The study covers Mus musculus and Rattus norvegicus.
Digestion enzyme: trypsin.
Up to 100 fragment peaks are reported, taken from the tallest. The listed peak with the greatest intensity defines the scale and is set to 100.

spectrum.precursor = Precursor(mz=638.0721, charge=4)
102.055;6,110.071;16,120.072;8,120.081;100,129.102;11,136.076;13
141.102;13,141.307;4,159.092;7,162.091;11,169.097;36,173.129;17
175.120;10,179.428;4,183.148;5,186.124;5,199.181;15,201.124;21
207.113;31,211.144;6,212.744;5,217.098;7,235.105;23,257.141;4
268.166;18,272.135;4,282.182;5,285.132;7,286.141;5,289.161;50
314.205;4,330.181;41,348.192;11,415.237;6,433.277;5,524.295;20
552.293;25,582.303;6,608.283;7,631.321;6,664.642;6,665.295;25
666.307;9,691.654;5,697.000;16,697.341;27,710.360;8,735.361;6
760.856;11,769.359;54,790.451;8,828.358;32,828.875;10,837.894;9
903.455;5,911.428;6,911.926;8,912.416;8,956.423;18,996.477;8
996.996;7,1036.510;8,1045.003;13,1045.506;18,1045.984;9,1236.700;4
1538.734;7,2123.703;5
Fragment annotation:
175.120 → y1 +R
289.161 → y2 +N
608.283 → y5 +GFD
665.295 → y6 +G
828.358 → y7 +Y
956.423 → y8 +Q
769.359 → y13 2+
837.894 → y14 2+ +H
911.428 → y15 2+ +F
996.477 → y17 2+ +AV
664.642 → y17 3+
1045.003 → y18 2+ +P
697.000 → y18 3+
235.105 → b2 +FS
348.192 → b3 +I
272.135 → y2-NH3
760.856 → y13-NH3 2+
828.875 → y14-H2O 2+
1036.510 → y18-NH3 2+
217.098 → b2-H2O
330.181 → b3-H2O
207.113 → a2
141.102 → internal-PA-CO
169.097 → internal-PA
173.129 → internal-SI-CO
183.148 → internal-LP-CO
201.124 → internal-SI
211.144 → internal-LP
257.141 → internal-FH-CO
268.166 → internal-PAV
282.182 → internal-LPA
285.132 → internal-FH
314.205 → internal-SIL
415.237 → internal-PAVF
552.293 → internal-PAVFH
582.303 → internal-PGNQK[Carbamidomethyl]
710.360 → internal-PGNQK[Carbamidomethyl]Q
110.071 → Imm-H
120.081 → Imm-F
136.076 → Imm-Y
697.341 → y18 3+ 13C
911.926 → y15 2+ 13C
1045.506 → y18 2+ 13C
Proposed sequence: FSILPAVFHPGNQK[Carbamidomethyl]QYGGFDNR [leaning, 70%]